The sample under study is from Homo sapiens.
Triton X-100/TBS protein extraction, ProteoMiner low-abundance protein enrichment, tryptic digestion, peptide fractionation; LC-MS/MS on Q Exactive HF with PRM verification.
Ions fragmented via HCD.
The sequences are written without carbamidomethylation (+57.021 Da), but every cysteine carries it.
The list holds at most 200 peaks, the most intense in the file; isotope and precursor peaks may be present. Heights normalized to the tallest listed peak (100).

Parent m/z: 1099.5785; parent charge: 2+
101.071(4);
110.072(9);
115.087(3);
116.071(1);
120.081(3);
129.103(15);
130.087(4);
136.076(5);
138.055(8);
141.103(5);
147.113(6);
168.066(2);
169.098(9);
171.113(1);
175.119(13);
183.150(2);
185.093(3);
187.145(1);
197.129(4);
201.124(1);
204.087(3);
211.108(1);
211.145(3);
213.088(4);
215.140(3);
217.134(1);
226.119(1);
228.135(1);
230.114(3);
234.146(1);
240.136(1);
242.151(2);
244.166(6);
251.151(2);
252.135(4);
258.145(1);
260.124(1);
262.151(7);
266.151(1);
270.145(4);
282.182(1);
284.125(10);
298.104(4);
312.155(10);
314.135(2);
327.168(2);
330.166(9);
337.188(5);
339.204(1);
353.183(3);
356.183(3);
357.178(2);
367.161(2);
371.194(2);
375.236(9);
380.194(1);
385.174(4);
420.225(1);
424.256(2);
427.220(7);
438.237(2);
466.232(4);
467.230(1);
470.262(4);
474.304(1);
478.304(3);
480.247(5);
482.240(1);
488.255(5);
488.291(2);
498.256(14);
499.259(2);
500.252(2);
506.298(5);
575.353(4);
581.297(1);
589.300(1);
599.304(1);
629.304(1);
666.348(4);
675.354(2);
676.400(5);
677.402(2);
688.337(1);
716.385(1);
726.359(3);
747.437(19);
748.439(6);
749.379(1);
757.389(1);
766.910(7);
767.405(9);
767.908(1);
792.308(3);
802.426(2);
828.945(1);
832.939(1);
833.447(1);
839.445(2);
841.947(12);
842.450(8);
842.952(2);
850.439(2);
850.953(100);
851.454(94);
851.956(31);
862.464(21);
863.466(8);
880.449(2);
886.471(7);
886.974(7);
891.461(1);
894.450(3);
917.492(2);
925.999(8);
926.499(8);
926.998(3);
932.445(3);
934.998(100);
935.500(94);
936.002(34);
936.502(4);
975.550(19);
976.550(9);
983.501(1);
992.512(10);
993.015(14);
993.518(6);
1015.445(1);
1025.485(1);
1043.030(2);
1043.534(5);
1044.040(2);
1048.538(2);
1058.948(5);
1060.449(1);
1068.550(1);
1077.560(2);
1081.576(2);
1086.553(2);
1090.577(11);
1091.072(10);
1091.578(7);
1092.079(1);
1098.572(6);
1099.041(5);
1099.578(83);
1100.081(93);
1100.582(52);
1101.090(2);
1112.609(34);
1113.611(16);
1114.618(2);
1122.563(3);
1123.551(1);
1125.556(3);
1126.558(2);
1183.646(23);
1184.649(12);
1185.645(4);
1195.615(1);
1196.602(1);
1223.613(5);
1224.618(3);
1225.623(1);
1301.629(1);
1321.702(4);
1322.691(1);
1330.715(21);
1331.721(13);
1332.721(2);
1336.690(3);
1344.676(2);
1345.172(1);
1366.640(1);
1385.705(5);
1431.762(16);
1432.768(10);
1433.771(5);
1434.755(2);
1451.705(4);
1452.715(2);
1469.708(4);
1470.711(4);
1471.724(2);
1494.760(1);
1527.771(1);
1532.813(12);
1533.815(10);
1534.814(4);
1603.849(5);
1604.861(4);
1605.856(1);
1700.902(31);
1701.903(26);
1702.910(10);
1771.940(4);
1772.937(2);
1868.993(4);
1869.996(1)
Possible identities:
1. LTDPAPATTFAHLDATTVLSR	almost certain, 99%
Molecular formula: C97H156N26O32
Calculated monoisotopic mass: 2197.1379 Da
Precursor error: +2.1 ppm
Organism: Homo sapiens
Precursor neutral mass: 2197.142 Da
Marked peaks:
110.07,H immonium
120.08,F immonium
141.10,int. PA-CO
169.10,int. PA
175.12,y1
185.09,int. DP-CO
187.15,a2
197.13,b2-H2O
201.12,int. TV
213.09,int. DP
215.14,b2
240.14,int. APA
251.15,int. HL
252.14,int. PAT-H2O
262.15,y2
266.15,int. PAP
270.15,int. PAT
284.13,int. DPA
312.16,b3-H2O
314.14,int. TDP
330.17,b3
337.19,int. PAPA
371.19,int. PATT
375.24,y3
385.17,int. TDPA
427.22,b4
438.24,int. PAPAT
470.26,a5
474.30,y4
480.25,b5-H2O
498.26,b5
499.26,b5+i
575.35,y5
589.30,int. PATTFA
666.35,b7
676.40,y6
677.40,y6+i
716.39,y13^2
726.36,b14^2
747.44,y7
748.44,y7+i
749.38,b8-H2O
766.91,y14^2
767.41,y14^2+i
767.91,y14^2+2i
802.43,y15^2
841.95,y16-H2O^2
842.45,y16-H2O^2+i
842.95,y16-H2O^2+2i
850.44,b9-H2O
850.95,y16^2
851.45,y16^2+i
851.96,y16^2+2i
862.46,y8
863.47,y8+i
886.47,y17^2
886.97,y17^2+i
926.00,y18-H2O^2
926.50,y18-H2O^2+i
927.00,y18-H2O^2+2i
935.00,y18^2
935.50,y18^2+i
936.00,y18^2+2i
936.50,y18^2+3i
975.55,y9
976.55,y9+i
983.50,y19-H2O^2
992.51,y19^2
993.02,y19^2+i
993.52,y19^2+2i
1043.03,y20^2
1086.55,b11
1090.58,precursor-H2O^2
1091.07,precursor-H2O^2+i
1091.58,precursor-H2O^2+2i
1092.08,precursor-H2O^2+3i
1099.58,precursor^2
1100.08,precursor^2+i
1100.58,precursor^2+2i
1101.09,precursor^2+3i
1112.61,y10
1113.61,y10+i
1114.62,y10+2i
1183.65,y11
1184.65,y11+i
1185.65,y11+2i
1195.62,a12
1223.61,b12
1224.62,b12+i
1225.62,b12+2i
1330.72,y12
1331.72,y12+i
1332.72,y12+2i
1336.69,b13
1431.76,y13
1432.77,y13+i
1433.77,y13+2i
1532.81,y14
1533.82,y14+i
1534.81,y14+2i
1603.85,y15
1604.86,y15+i
1605.86,y15+2i
1700.90,y16
1701.90,y16+i
1702.91,y16+2i
1771.94,y17
1772.94,y17+i
1868.99,y18
1870.00,y18+i